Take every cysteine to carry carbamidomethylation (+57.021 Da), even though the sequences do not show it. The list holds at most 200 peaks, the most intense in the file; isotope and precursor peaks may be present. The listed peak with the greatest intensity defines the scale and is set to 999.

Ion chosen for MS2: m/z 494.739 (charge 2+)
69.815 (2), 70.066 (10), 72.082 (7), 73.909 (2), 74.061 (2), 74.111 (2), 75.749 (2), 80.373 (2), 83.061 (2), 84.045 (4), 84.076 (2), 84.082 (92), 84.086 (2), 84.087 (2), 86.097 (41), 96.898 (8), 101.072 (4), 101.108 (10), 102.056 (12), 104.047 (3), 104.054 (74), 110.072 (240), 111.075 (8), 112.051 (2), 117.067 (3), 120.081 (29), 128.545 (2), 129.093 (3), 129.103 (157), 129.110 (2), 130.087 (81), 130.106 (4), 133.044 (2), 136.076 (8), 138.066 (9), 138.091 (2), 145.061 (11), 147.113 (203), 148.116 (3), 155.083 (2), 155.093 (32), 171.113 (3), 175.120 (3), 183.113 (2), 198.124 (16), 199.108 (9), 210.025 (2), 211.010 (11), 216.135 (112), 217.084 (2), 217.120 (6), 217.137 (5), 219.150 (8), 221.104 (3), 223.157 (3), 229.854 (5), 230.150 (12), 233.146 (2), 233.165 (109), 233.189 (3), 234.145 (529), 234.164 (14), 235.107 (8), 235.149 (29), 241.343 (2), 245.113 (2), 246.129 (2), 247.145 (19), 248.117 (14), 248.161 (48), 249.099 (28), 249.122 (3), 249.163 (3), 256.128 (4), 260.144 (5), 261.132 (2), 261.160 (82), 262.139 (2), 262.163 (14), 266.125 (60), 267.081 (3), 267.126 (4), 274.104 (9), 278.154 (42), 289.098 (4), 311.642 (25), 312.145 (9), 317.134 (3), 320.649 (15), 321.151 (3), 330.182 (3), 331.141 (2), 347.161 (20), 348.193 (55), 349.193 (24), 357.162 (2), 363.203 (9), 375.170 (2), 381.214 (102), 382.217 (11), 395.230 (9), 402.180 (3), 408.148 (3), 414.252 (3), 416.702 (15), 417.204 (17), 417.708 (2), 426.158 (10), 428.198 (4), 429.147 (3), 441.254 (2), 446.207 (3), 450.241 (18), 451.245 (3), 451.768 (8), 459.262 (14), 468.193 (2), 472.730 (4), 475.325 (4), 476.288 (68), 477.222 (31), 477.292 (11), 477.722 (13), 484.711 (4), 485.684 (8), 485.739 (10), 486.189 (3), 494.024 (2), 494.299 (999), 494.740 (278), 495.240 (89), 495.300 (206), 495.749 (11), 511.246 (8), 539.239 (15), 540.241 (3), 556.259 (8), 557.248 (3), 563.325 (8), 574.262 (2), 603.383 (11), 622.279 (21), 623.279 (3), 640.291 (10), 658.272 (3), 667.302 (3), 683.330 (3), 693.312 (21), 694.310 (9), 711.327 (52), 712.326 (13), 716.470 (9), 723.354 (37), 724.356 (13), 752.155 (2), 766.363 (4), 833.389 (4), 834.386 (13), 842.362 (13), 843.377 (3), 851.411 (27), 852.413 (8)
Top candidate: HQCITAMK
Conf.: 99%
Other candidates: none
Molecular formula: C40H69N13O12S2 | Share of listed intensity explained: 39% | Cleavages seen: 7 of 7 | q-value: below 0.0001 | Taxon: Mus musculus | Neutral mass: 987.463 Da | Stretches of unproven order: none
Assigned peaks: 74.061 (immonium T), 84.045 (immonium Q-17), 84.082 (immonium K-17), 86.097 (immonium L/I), 101.072 (immonium Q), 101.108 (immonium K), 104.054 (immonium M), 110.072 (immonium H), 111.075 (immonium H iso1), 129.103 (y1-18), 130.087 (y1-17), 130.106 (y1-18 iso1), 133.044 (immonium C(cam)), 147.113 (y1), 148.116 (y1 iso1), 248.117 (b2-18), 249.099 (b2-17), 249.122 (b2-18 iso1), 260.144 (y2-18), 261.132 (y2-17), 266.125 (b2), 267.126 (b2 iso1), 278.154 (y2), 311.642 (b5-18^2+), 312.145 (b5-18^2+ iso1), 320.649 (b5^2+), 321.151 (b5^2+ iso1), 347.161 (b6-18^2+), 357.162 (internal CIT-18), 375.170 (internal CIT), 402.180 (internal QCI), 408.148 (b3-18), 417.204 (y7-18^2+), 417.708 (y7-18^2+ iso1), 426.158 (b3), 446.207 (internal CITA), 450.241 (y4), 451.245 (y4 iso1), 485.739 (precursor-18^2+), 494.740 (precursor^2+), 495.240 (precursor^2+ iso1), 511.246 (a4), 539.239 (b4), 540.241 (b4 iso1), 563.325 (y5), 622.279 (b5-18), 623.279 (b5-18 iso1), 640.291 (b5), 683.330 (a6), 693.312 (b6-18), 694.310 (b6-18 iso1), 711.327 (b6), 712.326 (b6 iso1), 723.354 (y6), 724.356 (y6 iso1), 833.389 (y7-18), 834.386 (y7-17), 842.362 (b7), 851.411 (y7), 852.413 (y7 iso1)
Likely interfering peptide: SGEIQSLKK [z=2] - 145.061 (b2), 274.104 (b3), 475.325 (y4), 603.383 (y5), 716.470 (y6)

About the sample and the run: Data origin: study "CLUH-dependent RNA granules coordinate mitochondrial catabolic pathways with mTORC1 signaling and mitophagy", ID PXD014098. The sample originates from Mus musculus. The digestion used trypsin. Note that the data were acquired on Q Exactive with HCD fragmentation.